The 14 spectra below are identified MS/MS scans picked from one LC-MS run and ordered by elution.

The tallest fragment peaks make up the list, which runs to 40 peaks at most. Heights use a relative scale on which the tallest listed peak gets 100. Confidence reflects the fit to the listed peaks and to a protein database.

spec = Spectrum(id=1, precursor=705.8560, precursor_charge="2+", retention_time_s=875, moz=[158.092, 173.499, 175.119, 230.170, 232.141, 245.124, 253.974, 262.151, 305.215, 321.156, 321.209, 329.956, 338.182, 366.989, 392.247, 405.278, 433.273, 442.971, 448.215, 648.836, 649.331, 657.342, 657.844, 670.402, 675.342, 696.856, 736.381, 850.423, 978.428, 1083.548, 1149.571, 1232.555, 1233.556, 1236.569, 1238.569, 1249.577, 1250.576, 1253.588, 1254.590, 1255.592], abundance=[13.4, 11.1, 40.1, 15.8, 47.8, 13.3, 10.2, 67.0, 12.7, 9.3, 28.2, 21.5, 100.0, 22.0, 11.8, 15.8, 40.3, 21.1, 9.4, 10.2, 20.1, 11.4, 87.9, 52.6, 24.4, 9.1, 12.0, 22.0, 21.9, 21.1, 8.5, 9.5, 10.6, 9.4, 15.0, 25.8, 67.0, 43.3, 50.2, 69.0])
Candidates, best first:
1) (+304.21)-SNTENLGESR (prob. 90%)
Mods: a TMTpro tag on the N-terminus; Precursor mass error: -6.9 ppm; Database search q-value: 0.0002; Stretches of unproven order: N2-E4, G7-E8
Fragment ions: 175.119 (y1 +R) | 262.151 (y2 +S) | 448.215 (y4 +GE) | 675.342 (y6 +NL) | 392.247 (b1 +(+304.21)-S) | 736.381 (b4 +NTE) | 850.423 (b5 +N) | 1149.571 (b8 +LGE) | 158.092 (y1-NH3) | 245.124 (y2-NH3) | 696.856 (precursor-H2O++) | 305.215 (intact tag)

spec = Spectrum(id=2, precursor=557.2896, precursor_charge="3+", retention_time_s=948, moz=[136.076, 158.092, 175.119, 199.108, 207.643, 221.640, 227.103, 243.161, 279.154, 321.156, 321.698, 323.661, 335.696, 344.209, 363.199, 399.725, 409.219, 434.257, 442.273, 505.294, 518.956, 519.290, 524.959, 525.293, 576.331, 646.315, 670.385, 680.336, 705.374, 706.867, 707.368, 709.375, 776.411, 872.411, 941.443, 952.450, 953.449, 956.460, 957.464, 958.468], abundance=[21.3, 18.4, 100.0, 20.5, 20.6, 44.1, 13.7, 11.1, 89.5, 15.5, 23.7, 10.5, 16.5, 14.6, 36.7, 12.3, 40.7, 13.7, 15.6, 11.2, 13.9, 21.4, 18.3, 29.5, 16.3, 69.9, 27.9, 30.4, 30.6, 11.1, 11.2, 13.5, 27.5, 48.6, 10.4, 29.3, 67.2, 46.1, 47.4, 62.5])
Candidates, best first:
1) (+304.21)-HDLQPEPADSTR (prob. 90%)
Mods: a TMTpro tag on the N-terminus; Precursor mass error: +4.6 ppm; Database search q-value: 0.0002; Stretches of unproven order: P5-E6, P7-D9, S10-T11
Fragment ions: 175.119 (y1 +R) | 363.199 (y3 +ST) | 646.315 (y6 +PAD) | 323.661 (y6++) | 872.411 (y8 +PE) | 442.273 (b1 +(+304.21)-H) | 221.640 (b1++) | 279.154 (b2++ +D) | 670.385 (b3 +L) | 335.696 (b3++) | 399.725 (b4++ +Q) | 158.092 (y1-NH3) | 199.108 (internal PE-CO) | 227.103 (internal PE)

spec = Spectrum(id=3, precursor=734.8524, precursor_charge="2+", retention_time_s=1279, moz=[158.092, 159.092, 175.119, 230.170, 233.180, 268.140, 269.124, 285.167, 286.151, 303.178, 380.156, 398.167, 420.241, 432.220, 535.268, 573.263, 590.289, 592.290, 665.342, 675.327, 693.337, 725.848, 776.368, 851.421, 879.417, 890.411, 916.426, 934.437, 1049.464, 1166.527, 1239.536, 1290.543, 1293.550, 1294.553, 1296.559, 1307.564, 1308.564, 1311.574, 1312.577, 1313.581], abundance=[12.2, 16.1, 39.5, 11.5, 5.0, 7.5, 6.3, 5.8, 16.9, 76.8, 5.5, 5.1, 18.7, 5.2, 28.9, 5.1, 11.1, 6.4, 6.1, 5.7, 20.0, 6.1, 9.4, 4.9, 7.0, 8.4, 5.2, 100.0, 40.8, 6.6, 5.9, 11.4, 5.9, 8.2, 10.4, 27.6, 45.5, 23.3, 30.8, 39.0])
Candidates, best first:
1) (+304.21)-DDGTWGTEQR (prob. 99%)
Mods: a TMTpro tag on the N-terminus; Precursor mass error: -0.8 ppm; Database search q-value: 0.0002; Stretches of unproven order: G6-T7
Fragment ions: 175.119 (y1 +R) | 303.178 (y2 +Q) | 432.220 (y3 +E) | 590.289 (y5 +GT) | 776.368 (y6 +W) | 934.437 (y8 +GT) | 1049.464 (y9 +D) | 420.241 (b1 +(+304.21)-D) | 535.268 (b2 +D) | 592.290 (b3 +G) | 693.337 (b4 +T) | 879.417 (b5 +W) | 1166.527 (b8 +GTE) | 158.092 (y1-NH3) | 285.167 (y2-H2O) | 286.151 (y2-NH3) | 573.263 (y5-NH3) | 916.426 (y8-H2O) | 675.327 (b4-H2O) | 665.342 (a4) | 851.421 (a5) | 725.848 (precursor-H2O++) | 159.092 (W immonium)

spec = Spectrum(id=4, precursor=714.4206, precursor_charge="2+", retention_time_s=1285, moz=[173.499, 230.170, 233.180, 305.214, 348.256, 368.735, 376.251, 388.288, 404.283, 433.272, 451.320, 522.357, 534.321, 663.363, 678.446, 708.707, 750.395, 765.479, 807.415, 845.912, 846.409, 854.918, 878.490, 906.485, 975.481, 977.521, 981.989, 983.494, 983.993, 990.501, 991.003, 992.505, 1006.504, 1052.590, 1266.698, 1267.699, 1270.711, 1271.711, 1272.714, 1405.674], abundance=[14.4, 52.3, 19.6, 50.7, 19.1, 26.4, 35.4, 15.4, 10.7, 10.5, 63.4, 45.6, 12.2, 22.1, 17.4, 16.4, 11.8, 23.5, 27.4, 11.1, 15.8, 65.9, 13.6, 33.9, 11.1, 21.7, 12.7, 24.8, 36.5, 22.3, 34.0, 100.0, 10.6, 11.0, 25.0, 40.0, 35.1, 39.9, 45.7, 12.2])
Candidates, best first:
1) (+304.21)-AGTESGVAK(+304.21) (prob. 99%)
Mods: a TMTpro tag on the N-terminus and a TMTpro tag on K9; Precursor mass error: -0.7 ppm; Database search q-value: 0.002; Stretches of unproven order: none
Fragment ions: 451.320 (y1 +K(+304.21)) | 522.357 (y2 +A) | 678.446 (y4 +GV) | 765.479 (y5 +S) | 1052.590 (y8 +GTE) | 376.251 (b1 +(+304.21)-A) | 433.272 (b2 +G) | 534.321 (b3 +T) | 663.363 (b4 +E) | 750.395 (b5 +S) | 807.415 (b6 +G) | 906.485 (b7 +V) | 977.521 (b8 +A) | 348.256 (a1) | 878.490 (a7) | 305.214 (intact tag)

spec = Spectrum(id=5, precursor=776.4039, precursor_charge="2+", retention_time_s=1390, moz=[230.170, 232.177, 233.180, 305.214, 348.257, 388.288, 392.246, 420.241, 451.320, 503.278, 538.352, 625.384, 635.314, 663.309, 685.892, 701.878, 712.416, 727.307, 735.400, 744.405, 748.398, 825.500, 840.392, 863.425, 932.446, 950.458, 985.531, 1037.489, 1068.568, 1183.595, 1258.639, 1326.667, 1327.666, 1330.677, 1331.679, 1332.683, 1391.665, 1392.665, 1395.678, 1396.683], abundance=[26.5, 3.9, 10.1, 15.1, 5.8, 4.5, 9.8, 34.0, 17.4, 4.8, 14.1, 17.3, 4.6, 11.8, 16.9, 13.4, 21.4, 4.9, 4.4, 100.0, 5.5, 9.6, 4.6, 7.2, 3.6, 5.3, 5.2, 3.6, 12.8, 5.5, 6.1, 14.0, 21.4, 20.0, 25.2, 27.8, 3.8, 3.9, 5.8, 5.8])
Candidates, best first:
1) (+304.21)-DM(+15.99)C(+57.02)LSSSK(+304.21) (prob. 99%)
Mods: a TMTpro tag on the N-terminus, oxidation on M2, carbamidomethylation on C3 and a TMTpro tag on K8; Precursor mass error: +0.2 ppm; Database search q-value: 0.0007; Stretches of unproven order: none
Fragment ions: 451.320 (y1 +K(+304.21)) | 538.352 (y2 +S) | 625.384 (y3 +S) | 712.416 (y4 +S) | 825.500 (y5 +L) | 985.531 (y6 +C(+57.02)) | 420.241 (b1 +(+304.21)-D) | 727.307 (b3 +M(+15.99)C(+57.02)) | 840.392 (b4 +L) | 1068.568 (y7-CH4SO) | 503.278 (b2-CH4SO) | 663.309 (b3-CH4SO) | 863.425 (b5-CH4SO) | 950.458 (b6-CH4SO) | 1037.489 (b7-CH4SO) | 392.246 (a1) | 744.405 (precursor-CH4SO++) | 305.214 (intact tag)

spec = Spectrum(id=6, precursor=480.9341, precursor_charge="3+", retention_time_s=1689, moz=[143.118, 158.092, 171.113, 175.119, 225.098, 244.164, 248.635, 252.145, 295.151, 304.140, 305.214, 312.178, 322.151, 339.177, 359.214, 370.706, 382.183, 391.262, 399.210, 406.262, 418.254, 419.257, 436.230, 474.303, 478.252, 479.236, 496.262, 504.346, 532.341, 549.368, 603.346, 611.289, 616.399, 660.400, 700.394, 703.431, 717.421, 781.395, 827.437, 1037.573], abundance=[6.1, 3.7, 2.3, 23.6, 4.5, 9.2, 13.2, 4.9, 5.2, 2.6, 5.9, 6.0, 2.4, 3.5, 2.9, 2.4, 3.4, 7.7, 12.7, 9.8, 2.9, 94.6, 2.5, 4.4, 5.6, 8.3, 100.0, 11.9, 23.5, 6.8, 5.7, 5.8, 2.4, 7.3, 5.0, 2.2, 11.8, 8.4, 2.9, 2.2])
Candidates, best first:
1) (+304.21)-NLQGLDPSHR (prob. 99%)
Mods: a TMTpro tag on the N-terminus; Precursor mass error: -0.1 ppm; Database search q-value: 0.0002; Stretches of unproven order: none
Fragment ions: 175.119 (y1 +R) | 312.178 (y2 +H) | 399.210 (y3 +S) | 496.262 (y4 +P) | 248.635 (y4++) | 611.289 (y5 +D) | 781.395 (y7 +GL) | 419.257 (b1 +(+304.21)-N) | 532.341 (b2 +L) | 660.400 (b3 +Q) | 717.421 (b4 +G) | 158.092 (y1-NH3) | 295.151 (y2-NH3) | 382.183 (y3-NH3) | 478.252 (y4-H2O) | 479.236 (y4-NH3) | 700.394 (b4-NH3) | 391.262 (a1) | 504.346 (a2) | 143.118 (internal GL-CO) | 171.113 (internal GL) | 225.098 (internal SH) | 304.140 (internal PSH-H2O) | 322.151 (internal PSH) | 305.214 (intact tag)

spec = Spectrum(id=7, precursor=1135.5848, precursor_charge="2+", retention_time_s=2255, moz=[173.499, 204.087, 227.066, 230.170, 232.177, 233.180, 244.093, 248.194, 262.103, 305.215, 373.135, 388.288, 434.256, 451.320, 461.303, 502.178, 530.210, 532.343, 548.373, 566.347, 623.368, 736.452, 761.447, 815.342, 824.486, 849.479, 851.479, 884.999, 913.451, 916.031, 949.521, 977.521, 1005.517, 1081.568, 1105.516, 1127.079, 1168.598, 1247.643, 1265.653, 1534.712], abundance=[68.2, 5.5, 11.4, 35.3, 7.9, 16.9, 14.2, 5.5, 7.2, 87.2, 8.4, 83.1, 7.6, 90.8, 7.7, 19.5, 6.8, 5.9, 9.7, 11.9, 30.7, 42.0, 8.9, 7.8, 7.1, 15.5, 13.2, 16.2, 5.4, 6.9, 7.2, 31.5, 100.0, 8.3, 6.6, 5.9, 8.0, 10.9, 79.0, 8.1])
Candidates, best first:
1) (+42.01)-SDQEAK(+304.21)PSTEDLGDK(+304.21) (prob. 99%)
Mods: acetylation on the N-terminus, a TMTpro tag on K6 and a TMTpro tag on K15; Precursor mass error: -0.9 ppm; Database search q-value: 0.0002; Stretches of unproven order: S1-Q3, T9-E10
Fragment ions: 451.320 (y1 +K(+304.21)) | 566.347 (y2 +D) | 623.368 (y3 +G) | 736.452 (y4 +L) | 851.479 (y5 +D) | 1081.568 (y7 +TE) | 1168.598 (y8 +S) | 1265.653 (y9 +P) | 849.479 (y10++ +K(+304.21)) | 884.999 (y11++ +A) | 949.521 (y12++ +E) | 373.135 (b3 +(+42.01)-SDQ) | 502.178 (b4 +E) | 1005.517 (b6 +AK(+304.21)) | 1534.712 (b11) | 1247.643 (y9-H2O) | 227.066 (b2-H2O) | 977.521 (a6) | 1127.079 (precursor-NH3++) | 244.093 (internal DQ) | 530.210 (internal PSTED) | 761.447 (internal QEAK(+304.21)) | 305.215 (intact tag)

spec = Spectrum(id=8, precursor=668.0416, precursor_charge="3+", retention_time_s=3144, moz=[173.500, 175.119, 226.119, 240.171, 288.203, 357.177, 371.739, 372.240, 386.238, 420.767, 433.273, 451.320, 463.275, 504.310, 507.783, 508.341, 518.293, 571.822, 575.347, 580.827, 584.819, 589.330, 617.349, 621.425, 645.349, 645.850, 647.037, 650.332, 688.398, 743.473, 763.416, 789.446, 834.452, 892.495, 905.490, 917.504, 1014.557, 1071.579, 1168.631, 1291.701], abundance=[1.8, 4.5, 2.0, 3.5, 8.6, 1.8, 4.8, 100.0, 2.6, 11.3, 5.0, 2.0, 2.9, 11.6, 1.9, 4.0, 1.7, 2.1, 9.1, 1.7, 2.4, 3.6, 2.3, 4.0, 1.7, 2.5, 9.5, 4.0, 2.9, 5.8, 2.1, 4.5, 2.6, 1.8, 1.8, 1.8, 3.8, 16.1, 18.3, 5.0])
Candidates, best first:
1) (+304.21)-DTELAATM(+15.99)VELGK(+304.21) (prob. 90%)
Mods: a TMTpro tag on the N-terminus, oxidation on M8 and a TMTpro tag on K13; Precursor mass error: +4.0 ppm; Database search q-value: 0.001; Stretches of unproven order: D1-E3, T7-E10
Fragment ions: 451.320 (y1 +K(+304.21)) | 508.341 (y2 +G) | 621.425 (y3 +L) | 650.332 (b3 +(+304.21)-DTE) | 763.416 (b4 +L) | 834.452 (b5 +A) | 905.490 (b6 +A)

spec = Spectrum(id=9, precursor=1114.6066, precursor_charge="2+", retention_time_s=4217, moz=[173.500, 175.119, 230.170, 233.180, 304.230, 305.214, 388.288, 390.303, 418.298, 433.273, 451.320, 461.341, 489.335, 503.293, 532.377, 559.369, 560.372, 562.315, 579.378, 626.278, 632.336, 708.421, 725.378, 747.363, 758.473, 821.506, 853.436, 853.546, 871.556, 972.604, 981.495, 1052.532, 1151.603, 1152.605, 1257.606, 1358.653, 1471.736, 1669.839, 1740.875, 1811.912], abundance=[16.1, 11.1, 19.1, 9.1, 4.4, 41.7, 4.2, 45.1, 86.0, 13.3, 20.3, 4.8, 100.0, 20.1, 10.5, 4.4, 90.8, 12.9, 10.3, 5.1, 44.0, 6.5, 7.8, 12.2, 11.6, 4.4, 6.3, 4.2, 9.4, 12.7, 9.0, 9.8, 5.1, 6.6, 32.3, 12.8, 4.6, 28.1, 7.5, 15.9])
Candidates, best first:
1) (+304.21)-QEYQQAVQQLEQK(+304.21) (prob. 90%)
Mods: a TMTpro tag on the N-terminus and a TMTpro tag on K13; Precursor mass error: -4.8 ppm; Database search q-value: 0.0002; Stretches of unproven order: none
Fragment ions: 451.320 (y1 +K(+304.21)) | 579.378 (y2 +Q) | 708.421 (y3 +E) | 821.506 (y4 +L) | 433.273 (b1 +(+304.21)-Q) | 562.315 (b2 +E) | 725.378 (b3 +Y) | 853.436 (b4 +Q) | 981.495 (b5 +Q) | 1052.532 (b6 +A) | 1151.603 (b7 +V) | 305.214 (intact tag) | 1152.605 (b7 isotope)

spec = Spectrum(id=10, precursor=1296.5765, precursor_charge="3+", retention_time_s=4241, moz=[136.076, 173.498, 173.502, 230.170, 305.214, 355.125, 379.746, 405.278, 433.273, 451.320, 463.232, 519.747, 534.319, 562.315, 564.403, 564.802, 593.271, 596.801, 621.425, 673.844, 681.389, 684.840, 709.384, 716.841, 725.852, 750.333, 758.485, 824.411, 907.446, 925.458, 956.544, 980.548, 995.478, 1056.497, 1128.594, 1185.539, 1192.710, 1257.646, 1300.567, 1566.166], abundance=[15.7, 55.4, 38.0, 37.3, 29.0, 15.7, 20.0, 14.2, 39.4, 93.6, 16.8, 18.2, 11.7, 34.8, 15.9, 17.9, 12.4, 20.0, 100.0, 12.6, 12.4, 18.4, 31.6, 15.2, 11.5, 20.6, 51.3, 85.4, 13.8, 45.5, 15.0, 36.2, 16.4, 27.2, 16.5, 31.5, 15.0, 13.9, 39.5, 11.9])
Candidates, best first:
1) (+304.21)-QEFDTMEDQAGDYTM(+15.99)LQDQEGDM(+15.99)DHGLK(+304.21) (prob. 90%)
Mods: a TMTpro tag on the N-terminus, oxidation on M15, oxidation on M23 and a TMTpro tag on K28; Precursor mass error: -0.7 ppm; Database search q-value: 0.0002; Stretches of unproven order: Q9-E20, G21-D24
Fragment ions: 451.320 (y1 +K(+304.21)) | 564.403 (y2 +L) | 621.425 (y3 +G) | 758.485 (y4 +H) | 379.746 (y4++) | 596.801 (y8++) | 433.273 (b1 +(+304.21)-Q) | 562.315 (b2 +E) | 709.384 (b3 +F) | 824.411 (b4 +D) | 925.458 (b5 +T) | 1056.497 (b6 +M) | 1185.539 (b7 +E) | 1300.567 (b8 +D) | 956.544 (y6-CH4SO) | 1128.594 (y8-CH4SO) | 564.802 (y8-CH4SO++) | 1257.646 (y9-CH4SO) | 716.841 (y10-NH3++) | 907.446 (b5-H2O) | 405.278 (a1) | 534.319 (a2) | 681.389 (a3) | 136.076 (Y immonium) | 305.214 (intact tag)

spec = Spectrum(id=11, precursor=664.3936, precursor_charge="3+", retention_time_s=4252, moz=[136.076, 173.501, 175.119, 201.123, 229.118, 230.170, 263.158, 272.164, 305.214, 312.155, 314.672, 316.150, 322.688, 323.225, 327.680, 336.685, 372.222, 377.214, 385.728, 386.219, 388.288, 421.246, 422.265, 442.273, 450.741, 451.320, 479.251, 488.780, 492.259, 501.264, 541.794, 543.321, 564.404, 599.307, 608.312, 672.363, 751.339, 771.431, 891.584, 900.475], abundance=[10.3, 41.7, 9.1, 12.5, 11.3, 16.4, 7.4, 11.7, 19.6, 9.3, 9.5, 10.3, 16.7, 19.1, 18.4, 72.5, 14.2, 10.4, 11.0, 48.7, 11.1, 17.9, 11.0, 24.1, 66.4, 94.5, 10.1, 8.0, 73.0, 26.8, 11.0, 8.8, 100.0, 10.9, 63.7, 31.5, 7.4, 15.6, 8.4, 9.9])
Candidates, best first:
1) (+304.21)-HTEVETVDLVLK(+304.21) (prob. 99%)
Mods: a TMTpro tag on the N-terminus and a TMTpro tag on K12; Precursor mass error: -0.3 ppm; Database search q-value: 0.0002; Stretches of unproven order: L9-V10
Fragment ions: 451.320 (y1 +K(+304.21)) | 564.404 (y2 +L) | 891.584 (y5 +DLV) | 442.273 (b1 +(+304.21)-H) | 543.321 (b2 +T) | 272.164 (b2++) | 672.363 (b3 +E) | 336.685 (b3++) | 771.431 (b4 +V) | 386.219 (b4++) | 900.475 (b5 +E) | 450.741 (b5++) | 501.264 (b6++ +T) | 608.312 (b8++ +VD) | 263.158 (b2-H2O++) | 327.680 (b3-H2O++) | 377.214 (b4-H2O++) | 492.259 (b6-H2O++) | 541.794 (b7-H2O++) | 599.307 (b8-H2O++) | 201.123 (internal TV) | 229.118 (internal EV) | 316.150 (internal TVD) | 305.214 (intact tag)

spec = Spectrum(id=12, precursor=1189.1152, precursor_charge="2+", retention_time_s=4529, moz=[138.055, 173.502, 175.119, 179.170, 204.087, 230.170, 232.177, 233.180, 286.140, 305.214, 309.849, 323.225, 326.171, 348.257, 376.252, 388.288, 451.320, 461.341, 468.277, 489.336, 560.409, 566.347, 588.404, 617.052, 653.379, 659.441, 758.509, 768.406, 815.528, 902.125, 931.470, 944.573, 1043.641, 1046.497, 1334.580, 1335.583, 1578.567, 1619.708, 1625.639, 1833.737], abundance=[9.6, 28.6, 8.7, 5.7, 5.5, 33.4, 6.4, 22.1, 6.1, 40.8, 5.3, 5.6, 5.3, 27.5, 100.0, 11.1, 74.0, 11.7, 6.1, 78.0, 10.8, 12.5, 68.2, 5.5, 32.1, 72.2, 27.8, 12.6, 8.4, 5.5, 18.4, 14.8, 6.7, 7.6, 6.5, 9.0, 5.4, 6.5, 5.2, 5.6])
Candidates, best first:
1) (+304.21)-ALVAVGEVC(+57.02)QDYDSDK(+304.21) (prob. 99%)
Mods: a TMTpro tag on the N-terminus, carbamidomethylation on C9 and a TMTpro tag on K16; Precursor mass error: +1.3 ppm; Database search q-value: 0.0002; Stretches of unproven order: C9-Q10
Fragment ions: 451.320 (y1 +K(+304.21)) | 566.347 (y2 +D) | 653.379 (y3 +S) | 768.406 (y4 +D) | 931.470 (y5 +Y) | 1046.497 (y6 +D) | 1334.580 (y8 +C(+57.02)Q) | 1619.708 (y11 +GEV) | 376.252 (b1 +(+304.21)-A) | 489.336 (b2 +L) | 588.404 (b3 +V) | 659.441 (b4 +A) | 758.509 (b5 +V) | 815.528 (b6 +G) | 944.573 (b7 +E) | 1043.641 (b8 +V) | 348.257 (a1) | 461.341 (a2) | 560.409 (a3) | 286.140 (internal VGE) | 305.214 (intact tag) | 1335.583 (y8 isotope)

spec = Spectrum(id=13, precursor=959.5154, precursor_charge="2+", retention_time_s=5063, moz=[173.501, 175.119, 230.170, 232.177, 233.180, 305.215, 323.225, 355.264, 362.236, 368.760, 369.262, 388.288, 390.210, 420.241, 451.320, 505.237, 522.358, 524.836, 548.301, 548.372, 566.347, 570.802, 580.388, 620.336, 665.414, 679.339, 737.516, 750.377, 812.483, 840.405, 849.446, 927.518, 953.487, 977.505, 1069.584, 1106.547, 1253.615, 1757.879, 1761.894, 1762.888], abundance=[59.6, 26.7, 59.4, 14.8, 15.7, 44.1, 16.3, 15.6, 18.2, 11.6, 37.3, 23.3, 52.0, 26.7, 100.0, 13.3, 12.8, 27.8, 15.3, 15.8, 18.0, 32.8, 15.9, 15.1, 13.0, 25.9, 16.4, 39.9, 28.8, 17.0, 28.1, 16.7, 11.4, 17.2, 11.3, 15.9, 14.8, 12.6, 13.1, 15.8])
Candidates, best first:
1) (+304.21)-GMGEAVQEFVDK(+304.21) (prob. 99%)
Mods: a TMTpro tag on the N-terminus and a TMTpro tag on K12; Precursor mass error: -0.0 ppm; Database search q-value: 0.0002; Stretches of unproven order: M2-E4
Fragment ions: 451.320 (y1 +K(+304.21)) | 566.347 (y2 +D) | 665.414 (y3 +V) | 812.483 (y4 +F) | 1069.584 (y6 +QE) | 362.236 (b1 +(+304.21)-G) | 679.339 (b4 +MGE) | 750.377 (b5 +A) | 849.446 (b6 +V) | 977.505 (b7 +Q) | 1106.547 (b8 +E) | 1253.615 (b9 +F) | 305.215 (intact tag)

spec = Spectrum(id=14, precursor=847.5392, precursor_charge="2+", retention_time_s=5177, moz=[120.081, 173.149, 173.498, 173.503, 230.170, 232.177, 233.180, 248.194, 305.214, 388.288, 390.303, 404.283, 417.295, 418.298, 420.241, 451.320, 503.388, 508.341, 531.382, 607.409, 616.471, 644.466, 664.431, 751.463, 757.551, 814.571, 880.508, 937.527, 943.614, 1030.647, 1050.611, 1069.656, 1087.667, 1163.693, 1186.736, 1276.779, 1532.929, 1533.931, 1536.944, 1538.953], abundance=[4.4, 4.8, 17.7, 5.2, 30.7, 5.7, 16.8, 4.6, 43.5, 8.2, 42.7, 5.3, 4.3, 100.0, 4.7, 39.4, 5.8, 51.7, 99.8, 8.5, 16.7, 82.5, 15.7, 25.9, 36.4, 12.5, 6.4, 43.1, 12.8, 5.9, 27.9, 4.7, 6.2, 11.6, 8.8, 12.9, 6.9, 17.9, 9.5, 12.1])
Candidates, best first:
1) (+304.21)-ILIIGESGVGK(+304.21) (prob. 99%)
Mods: a TMTpro tag on the N-terminus and a TMTpro tag on K11; Precursor mass error: +0.2 ppm; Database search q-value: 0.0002; Stretches of unproven order: none
Fragment ions: 451.320 (y1 +K(+304.21)) | 508.341 (y2 +G) | 607.409 (y3 +V) | 664.431 (y4 +G) | 751.463 (y5 +S) | 880.508 (y6 +E) | 937.527 (y7 +G) | 1050.611 (y8 +I) | 1163.693 (y9 +I) | 1276.779 (y10 +L) | 418.298 (b1 +(+304.21)-I) | 531.382 (b2 +L) | 644.466 (b3 +I) | 757.551 (b4 +I) | 814.571 (b5 +G) | 943.614 (b6 +E) | 1030.647 (b7 +S) | 1087.667 (b8 +G) | 1186.736 (b9 +V) | 1069.656 (b8-H2O) | 390.303 (a1) | 503.388 (a2) | 616.471 (a3) | 305.214 (intact tag)

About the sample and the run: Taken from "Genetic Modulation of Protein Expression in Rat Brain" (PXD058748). Taxon: Rattus norvegicus. Whole brain lysed in urea, Lys-C and trypsin digestion, 11-plex or 16-plex TMT labelling, offline basic reversed-phase fractionation, acidic LC-MS/MS on Orbitrap Fusion. Sample conditions: material: whole brain. Proteins were subjected to digestion with trypsin. Precursors were fragmented using HCD; instrument: Orbitrap Fusion.